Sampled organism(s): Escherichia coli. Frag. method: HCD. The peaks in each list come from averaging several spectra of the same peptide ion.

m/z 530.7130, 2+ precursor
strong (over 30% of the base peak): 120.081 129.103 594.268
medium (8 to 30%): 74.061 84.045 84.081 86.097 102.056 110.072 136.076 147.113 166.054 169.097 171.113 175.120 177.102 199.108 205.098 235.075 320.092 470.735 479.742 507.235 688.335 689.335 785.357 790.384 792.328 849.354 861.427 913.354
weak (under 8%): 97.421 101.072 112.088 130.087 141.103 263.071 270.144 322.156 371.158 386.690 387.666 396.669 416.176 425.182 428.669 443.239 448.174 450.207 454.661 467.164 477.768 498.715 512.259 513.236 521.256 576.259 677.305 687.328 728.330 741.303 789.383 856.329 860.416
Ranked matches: {"FGN[+0.9840]M[+15.9949]SGQM[+15.9949]R": "99%"}
Mods: deamidation on N3, oxidation on M4 and oxidation on M8
Calculated monoisotopic mass: 1059.4114 Da
Protein: NAD(P)H dehydrogenase (quinone) (wrbA, P0A8G6)
Protein positions: 80-88
Organism: Escherichia coli
Order not fixed by the main ion series: G6-Q7
Annotated peaks:
imm. F	120.081
y5	594.268
y8-CH4SO	849.354
y1	175.120
b2	205.098
a2	177.102
y7-CH4SO	792.328
y4	507.235
y8	913.354
internal GN[+0.9840]M[+15.9949]	320.092
imm. Q-NH3	84.045
y6-CH4SO	677.305
y7	856.329
y6	741.303
imm. Q	101.072
y4-CH4SO	443.239
parent-CH4SO^2+	498.715
y7-CH4SO^2+	396.669
b4	467.164
y2	322.156
imm. R-NH3	112.088
y7^2+	428.669
y6^2+	371.158
y5-H2O	576.259
y8-H2O^2+	448.174